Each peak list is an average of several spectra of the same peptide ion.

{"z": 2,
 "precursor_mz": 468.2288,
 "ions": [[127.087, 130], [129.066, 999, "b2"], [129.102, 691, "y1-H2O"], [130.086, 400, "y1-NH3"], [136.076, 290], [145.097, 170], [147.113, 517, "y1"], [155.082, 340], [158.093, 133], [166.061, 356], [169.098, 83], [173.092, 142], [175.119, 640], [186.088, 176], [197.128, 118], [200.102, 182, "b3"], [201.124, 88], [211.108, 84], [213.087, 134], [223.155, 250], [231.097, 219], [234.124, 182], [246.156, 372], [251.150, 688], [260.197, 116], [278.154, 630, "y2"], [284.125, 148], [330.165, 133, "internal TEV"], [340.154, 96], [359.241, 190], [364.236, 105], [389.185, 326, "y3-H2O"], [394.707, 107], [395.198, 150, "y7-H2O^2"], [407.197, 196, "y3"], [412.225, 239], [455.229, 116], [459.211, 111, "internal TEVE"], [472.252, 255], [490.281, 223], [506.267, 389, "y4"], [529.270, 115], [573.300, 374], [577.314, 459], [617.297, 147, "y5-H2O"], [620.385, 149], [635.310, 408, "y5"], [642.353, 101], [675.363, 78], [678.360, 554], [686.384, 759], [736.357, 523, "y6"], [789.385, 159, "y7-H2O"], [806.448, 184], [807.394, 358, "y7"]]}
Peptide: GAATEVEMK - 0.99
Modified residues: none | Calculated monoisotopic mass: 934.4430 Da | Explained intensity: 41% | Backbone bonds with an ion: 7 of 8 | Protein's organism: Escherichia coli | Order not shown by the fragments: G1-A2

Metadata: Origin (species): Escherichia coli. How were the ions fragmented? By HCD.